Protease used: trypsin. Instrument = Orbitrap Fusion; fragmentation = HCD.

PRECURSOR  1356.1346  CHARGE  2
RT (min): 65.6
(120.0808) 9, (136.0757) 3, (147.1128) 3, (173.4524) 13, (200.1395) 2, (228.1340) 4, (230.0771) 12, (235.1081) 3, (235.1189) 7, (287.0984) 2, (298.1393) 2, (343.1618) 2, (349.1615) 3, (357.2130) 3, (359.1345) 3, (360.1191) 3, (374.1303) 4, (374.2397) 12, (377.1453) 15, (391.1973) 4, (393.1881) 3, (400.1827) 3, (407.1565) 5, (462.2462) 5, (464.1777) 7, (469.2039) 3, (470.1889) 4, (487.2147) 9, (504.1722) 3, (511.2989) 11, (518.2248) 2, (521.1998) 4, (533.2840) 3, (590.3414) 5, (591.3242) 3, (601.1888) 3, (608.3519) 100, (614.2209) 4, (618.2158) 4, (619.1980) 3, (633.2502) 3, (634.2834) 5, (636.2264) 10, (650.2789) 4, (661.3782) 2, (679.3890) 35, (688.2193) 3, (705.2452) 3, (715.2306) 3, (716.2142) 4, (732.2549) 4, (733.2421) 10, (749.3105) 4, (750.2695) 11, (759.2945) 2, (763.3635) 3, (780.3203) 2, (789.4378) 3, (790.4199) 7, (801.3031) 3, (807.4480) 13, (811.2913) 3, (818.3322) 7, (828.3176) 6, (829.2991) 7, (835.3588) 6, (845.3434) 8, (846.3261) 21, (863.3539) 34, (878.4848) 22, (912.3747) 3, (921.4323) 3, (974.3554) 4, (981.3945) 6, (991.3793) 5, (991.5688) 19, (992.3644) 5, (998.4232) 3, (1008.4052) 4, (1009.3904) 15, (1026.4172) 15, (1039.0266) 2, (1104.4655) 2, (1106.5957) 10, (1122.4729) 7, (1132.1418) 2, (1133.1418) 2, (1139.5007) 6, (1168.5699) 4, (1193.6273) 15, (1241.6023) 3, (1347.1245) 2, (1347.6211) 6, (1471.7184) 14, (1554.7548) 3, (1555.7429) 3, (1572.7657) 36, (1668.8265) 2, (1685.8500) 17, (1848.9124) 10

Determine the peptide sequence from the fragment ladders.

At charge 2+, a precursor m/z of 1356.1346 gives a neutral mass of 2710.255 Da.

Starting from water plus a proton (19.018), the y series reads from the C-terminus:
y1 147.1128: +128.0950 = K
y3 374.2397: +227.1269 = a gap that fits A + R, or L/I + N, or Q + V (order open)
y4 511.2989: +137.0592 = H
y5 608.3519: +97.0530 = P
y6 679.3890: +71.0371 = A
y7 807.4480: +128.0590 = Q
y8 878.4848: +71.0368 = A
y9 991.5688: +113.0840 = L/I
y10 1106.5957: +115.0269 = D
y11 1193.6273: +87.0316 = S
y13 1471.7184: +278.0911 = a gap that fits D + Y, or F + M, or M + M(+15.99) (order open)
y14 1572.7657: +101.0473 = T
y15 1685.8500: +113.0843 = L/I
y16 1848.9124: +163.0624 = Y
Subtract the last y ion from the whole peptide (MH+): 862.35 = a stretch that the mass alone does not identify

For the b series, read from the N-terminus and start from a proton (1.007):
b2 230.0771: +229.0698 = a gap that fits D + N (order open)
b3 377.1453: +147.0682 = F
b4 464.1777: +87.0324 = S
b5 521.1998: +57.0221 = G
b6 636.2264: +115.0266 = D
b7 750.2695: +114.0431 = N
b8 863.3539: +113.0844 = L/I
b9 1026.4172: +163.0633 = Y
b10 1139.5007: +113.0835 = L/I

Reading, N- to C-terminus: [229.0698 Da]FSGDNLYLT[278.0911 Da]SDLAQAPH[227.1269 Da]K (unresolved stretches are given as masses). L stands for leucine or isoleucine, which have the same mass.

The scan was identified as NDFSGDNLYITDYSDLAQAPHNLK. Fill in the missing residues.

Gap 229.0698 -> ND (229.070)
Gap 278.0911 -> DY (278.090)
Gap 227.1269 -> NL (227.127)
The whole peptide comes to 2710.251 Da, against 2710.255 measured.

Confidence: very high, 99%
Annotation: 120.0808 imm. F | 136.0757 imm. Y | 147.1128 y1 | 200.1395 NL-CO internal | 228.1340 NL internal | 230.0771 b2 | 235.1081 FS internal | 235.1189 PH internal | 287.0984 GDN internal | 343.1618 DNL internal | 349.1615 PHN internal | 357.2130 y3-NH3 | 359.1345 b3-H2O | 360.1191 b3-NH3 | 374.1303 SGDN internal | 374.2397 y3 | 377.1453 b3 | 391.1973 NLY internal | 400.1827 GDNL internal | 407.1565 DFSG internal | 462.2462 PHNL internal | 464.1777 b4 | 504.1722 b5-NH3 | 511.2989 y4 | 521.1998 b5 | 591.3242 y5-NH3 | 608.3519 y5 | 618.2158 b6-H2O | 619.1980 b6-NH3 | 636.2264 b6 | 679.3890 y6 | 732.2549 b7-H2O | 733.2421 b7-NH3 | 750.2695 b7 | 790.4199 y7-NH3 | 807.4480 y7 | 835.3588 a8 | 845.3434 b8-H2O | 846.3261 b8-NH3 | 863.3539 b8 | 878.4848 y8 | 991.5688 y9 | 998.4232 a9 | 1008.4052 b9-H2O | 1009.3904 b9-NH3 | 1026.4172 b9 | 1106.5957 y10 | 1122.4729 b10-NH3 | 1139.5007 b10 | 1193.6273 y11 | 1241.6023 y22 2+ | 1347.1245 p-H2O 2+ | 1347.6211 p-NH3 2+ | 1471.7184 y13 | 1554.7548 y14-H2O | 1555.7429 y14-NH3 | 1572.7657 y14 | 1668.8265 y15-NH3 | 1685.8500 y15 | 1848.9124 y16